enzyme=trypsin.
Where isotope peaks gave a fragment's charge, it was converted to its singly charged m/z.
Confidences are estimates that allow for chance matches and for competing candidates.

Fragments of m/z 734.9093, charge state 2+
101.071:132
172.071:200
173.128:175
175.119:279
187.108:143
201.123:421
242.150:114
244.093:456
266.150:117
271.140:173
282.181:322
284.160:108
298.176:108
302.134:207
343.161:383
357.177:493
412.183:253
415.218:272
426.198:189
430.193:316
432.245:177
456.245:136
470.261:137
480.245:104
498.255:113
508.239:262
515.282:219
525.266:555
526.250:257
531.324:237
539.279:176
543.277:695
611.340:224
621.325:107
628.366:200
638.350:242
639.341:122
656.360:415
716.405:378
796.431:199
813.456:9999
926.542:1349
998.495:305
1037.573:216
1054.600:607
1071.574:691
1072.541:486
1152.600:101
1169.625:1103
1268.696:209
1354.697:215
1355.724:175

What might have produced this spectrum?
ISVDQLPGQSGIVR
Probability correct: 0.99

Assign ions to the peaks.
- Q immonium, 101.07
- a2, 173.13
- y1, 175.12
- int SV, 187.11
- b2, 201.12
- int QL, 242.15
- int DQ, 244.09
- b3-H2O, 282.18
- int SVD, 302.13
- int VDQ, 343.16
- int DQL, 357.18
- b4, 415.22
- int SVDQ, 430.19
- int VDQL, 456.25
- a5, 515.28
- b5-H2O, 525.27
- b5-NH3, 526.25
- y5, 531.32
- b5, 543.28
- a6, 628.37
- b6-H2O, 638.35
- b6, 656.36
- y7, 716.41
- y8-NH3, 796.43
- y8, 813.46
- y9, 926.54
- y10-NH3, 1037.57
- y10, 1054.60
- y11-NH3, 1152.60
- y11, 1169.63
- y12, 1268.70
- y13, 1355.72